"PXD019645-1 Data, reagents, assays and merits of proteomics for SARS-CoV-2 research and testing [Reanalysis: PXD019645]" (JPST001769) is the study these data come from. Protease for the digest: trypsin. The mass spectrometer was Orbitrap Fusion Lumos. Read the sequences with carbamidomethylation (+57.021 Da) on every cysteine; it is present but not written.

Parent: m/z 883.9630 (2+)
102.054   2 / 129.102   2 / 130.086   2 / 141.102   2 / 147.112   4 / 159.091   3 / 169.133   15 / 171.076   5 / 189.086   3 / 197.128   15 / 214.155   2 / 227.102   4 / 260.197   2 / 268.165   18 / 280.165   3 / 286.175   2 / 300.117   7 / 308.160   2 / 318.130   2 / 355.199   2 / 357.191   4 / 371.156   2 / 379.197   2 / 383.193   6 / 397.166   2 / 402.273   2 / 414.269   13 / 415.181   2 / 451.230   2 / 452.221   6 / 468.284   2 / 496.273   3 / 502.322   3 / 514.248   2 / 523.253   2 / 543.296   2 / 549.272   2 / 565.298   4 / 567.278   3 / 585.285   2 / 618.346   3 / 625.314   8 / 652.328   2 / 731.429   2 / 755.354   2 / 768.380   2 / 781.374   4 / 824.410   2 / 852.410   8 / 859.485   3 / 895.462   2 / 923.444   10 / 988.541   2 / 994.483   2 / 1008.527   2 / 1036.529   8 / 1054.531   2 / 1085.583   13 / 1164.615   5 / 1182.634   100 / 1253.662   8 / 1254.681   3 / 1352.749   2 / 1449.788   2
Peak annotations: 147.112 y1, 260.197 y2, 402.273 y4, 618.346 y6, 731.429 y7, 859.485 y8, 988.541 y9, 1085.583 y10, 543.296 y10²⁺, 1182.634 y11, 1253.662 y12, 1352.749 y13, 1449.788 y14, 189.086 b2, 318.130 b3, 415.181 b4, 514.248 b5, 585.285 b6, 129.102 y1-H2O, 130.086 y1-NH3, 1164.615 y11-H2O, 171.076 b2-H2O, 300.117 b3-H2O, 397.166 b4-H2O, 567.278 b6-H2O, 169.133 PV-CO internal, 197.128 PV internal, 227.102 EP internal, 268.165 PVA internal, 565.298 PPEQL internal, 652.328 PPEQLS internal, 102.054 Imm-E
Top hit: STEPVAPPEQLSEAALK
Reliability: confident, 99%
PTMs: none | Error: +0.9 ppm | Bond coverage: 13 of 16 | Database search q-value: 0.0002 | Precursor neutral mass: 1765.911 Da | Residues the ladder does not order: S1-T2, S12-E13